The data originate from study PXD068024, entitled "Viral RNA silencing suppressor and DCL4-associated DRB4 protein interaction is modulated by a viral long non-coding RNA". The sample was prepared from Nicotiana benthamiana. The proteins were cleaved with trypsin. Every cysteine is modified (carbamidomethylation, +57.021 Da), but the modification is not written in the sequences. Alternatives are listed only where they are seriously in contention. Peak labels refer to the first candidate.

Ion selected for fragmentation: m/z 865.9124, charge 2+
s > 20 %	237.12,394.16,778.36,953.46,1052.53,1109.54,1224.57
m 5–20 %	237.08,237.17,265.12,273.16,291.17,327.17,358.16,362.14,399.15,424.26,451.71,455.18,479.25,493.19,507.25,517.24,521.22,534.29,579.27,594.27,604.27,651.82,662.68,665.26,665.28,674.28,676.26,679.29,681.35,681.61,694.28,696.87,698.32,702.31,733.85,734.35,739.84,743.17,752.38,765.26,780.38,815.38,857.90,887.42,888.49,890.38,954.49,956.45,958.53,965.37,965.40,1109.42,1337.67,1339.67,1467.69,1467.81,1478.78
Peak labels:
y(5)+ 681.35
y(6)+ 752.38
y(8)+ 953.46
y(9)+ 1052.53
y(10)+ 1109.54
y(11)+ 1224.57
y(12)+ 1337.67
y(13)++ 733.85
y(14)++ 815.38
b(2)+ 265.12
b(3)+ 394.16
b(4)+ 507.25
b(6)+ 679.29
b(7)+ 778.36
y(4)-H2O+ 534.29
b(5)-H2O+ 604.27
a(2)+ 237.12
a(4)+ 479.25
int ELD 358.16
int YELD 521.22
Rank 1: TYELDGVSNAEEYIK (99%)
Chemical formula: C76H115N17O29
Precursor error: +3.2 ppm
Cleavages seen: 9 of 14
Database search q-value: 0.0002
Order taken from the database: S8-N9, E11-K15